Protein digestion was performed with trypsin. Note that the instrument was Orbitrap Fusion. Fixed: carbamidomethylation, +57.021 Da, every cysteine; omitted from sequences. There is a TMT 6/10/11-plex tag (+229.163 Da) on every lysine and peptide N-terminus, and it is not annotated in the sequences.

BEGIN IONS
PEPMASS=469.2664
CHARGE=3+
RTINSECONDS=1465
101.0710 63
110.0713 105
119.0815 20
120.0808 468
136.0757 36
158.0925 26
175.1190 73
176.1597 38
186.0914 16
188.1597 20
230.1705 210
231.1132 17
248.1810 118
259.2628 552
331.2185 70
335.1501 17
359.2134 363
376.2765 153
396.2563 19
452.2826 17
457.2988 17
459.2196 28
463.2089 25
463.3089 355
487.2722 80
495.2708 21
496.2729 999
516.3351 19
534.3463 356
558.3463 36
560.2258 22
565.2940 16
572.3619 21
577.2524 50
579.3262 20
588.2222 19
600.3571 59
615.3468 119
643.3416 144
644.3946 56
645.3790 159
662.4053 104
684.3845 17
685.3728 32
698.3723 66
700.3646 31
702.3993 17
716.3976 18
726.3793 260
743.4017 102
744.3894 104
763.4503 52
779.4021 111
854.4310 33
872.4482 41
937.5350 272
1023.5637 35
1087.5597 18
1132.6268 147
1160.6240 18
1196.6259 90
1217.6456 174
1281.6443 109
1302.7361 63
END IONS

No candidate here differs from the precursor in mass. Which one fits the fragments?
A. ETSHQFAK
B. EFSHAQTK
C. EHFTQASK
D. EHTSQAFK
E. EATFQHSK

Answer: C

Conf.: high, 99%
Peak annotations: [(376.2765, "y1"), (463.3089, "y2"), (534.3463, "y3"), (662.4053, "y4"), (763.4503, "y5"), (359.2134, "b1"), (496.2729, "b2"), (643.3416, "b3"), (744.3894, "b4"), (872.4482, "b5"), (516.3351, "y3-18"), (644.3946, "y4-18"), (645.3790, "y4-17"), (726.3793, "b4-18"), (854.4310, "b5-18"), (331.2185, "a1"), (615.3468, "a3"), (716.3976, "a4"), (101.0710, "imm(Q)"), (110.0713, "imm(H)"), (120.0808, "imm(F)"), (230.1705, "intact tag")]